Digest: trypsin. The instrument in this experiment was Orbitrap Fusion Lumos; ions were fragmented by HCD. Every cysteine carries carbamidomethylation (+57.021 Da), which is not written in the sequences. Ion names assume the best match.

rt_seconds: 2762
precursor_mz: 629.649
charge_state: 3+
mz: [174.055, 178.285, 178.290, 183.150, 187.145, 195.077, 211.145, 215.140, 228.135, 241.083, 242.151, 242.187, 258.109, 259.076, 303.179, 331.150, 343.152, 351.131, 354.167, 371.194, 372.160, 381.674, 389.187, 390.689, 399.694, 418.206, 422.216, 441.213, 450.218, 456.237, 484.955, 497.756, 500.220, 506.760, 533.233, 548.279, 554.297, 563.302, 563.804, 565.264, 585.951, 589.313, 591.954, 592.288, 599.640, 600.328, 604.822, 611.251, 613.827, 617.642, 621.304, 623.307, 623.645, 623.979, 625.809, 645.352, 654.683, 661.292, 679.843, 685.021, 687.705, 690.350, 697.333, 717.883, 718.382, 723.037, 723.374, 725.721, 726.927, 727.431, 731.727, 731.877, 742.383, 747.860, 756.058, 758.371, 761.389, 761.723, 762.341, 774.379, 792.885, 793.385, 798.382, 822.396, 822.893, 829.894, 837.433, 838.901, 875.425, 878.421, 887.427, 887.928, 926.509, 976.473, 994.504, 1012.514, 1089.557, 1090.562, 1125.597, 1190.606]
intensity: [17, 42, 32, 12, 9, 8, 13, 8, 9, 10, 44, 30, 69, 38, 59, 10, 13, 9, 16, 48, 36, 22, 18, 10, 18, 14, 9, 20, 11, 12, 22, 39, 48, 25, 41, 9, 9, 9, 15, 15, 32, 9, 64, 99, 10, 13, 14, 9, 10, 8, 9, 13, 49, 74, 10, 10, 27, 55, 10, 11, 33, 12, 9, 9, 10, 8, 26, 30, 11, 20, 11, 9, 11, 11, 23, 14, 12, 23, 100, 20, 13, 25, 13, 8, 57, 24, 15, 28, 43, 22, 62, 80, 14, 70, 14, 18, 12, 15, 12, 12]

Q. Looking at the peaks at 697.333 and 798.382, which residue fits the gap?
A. The interval measures 101.049 and matches threonine (T), residue mass 101.048.

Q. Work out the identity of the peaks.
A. {"y6": 762.341, "y15^3+i": 592.288, "y15^2+i": 887.928, "parent-NH3^3": 623.979, "y8": 976.473, "y15^3": 591.954, "y15^2": 887.427, "y2": 303.179, "y5": 661.292, "parent-H2O^3": 623.645, "y7": 875.425, "y4": 533.233, "b9-H2O^2": 497.756, "y14^2": 838.901, "b9^2": 506.760, "y14-H2O^2": 829.894, "y6^2": 381.674, "y15-H2O^2": 878.421, "y13^2": 774.379, "b9": 1012.514, "b7^2": 399.694, "y9+i": 1090.562, "b9-H2O": 994.504, "y3": 418.206, "b11-H2O^2": 604.822, "b7": 798.382, "b2": 211.145, "b14^2": 792.885, "b8^2": 456.237, "y9": 1089.557, "y10": 1190.606, "a2": 183.150, "b10": 1125.597, "b11^2": 613.827, "b7-H2O^2": 390.689, "y5^2": 331.150, "b10-H2O^2": 554.297, "b6": 697.333, "b10^2": 563.302, "TL-CO internal": 187.145, "TL internal": 215.140}

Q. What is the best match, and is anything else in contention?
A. LPEGYHTLTLTQDDQR
Match probability: 99%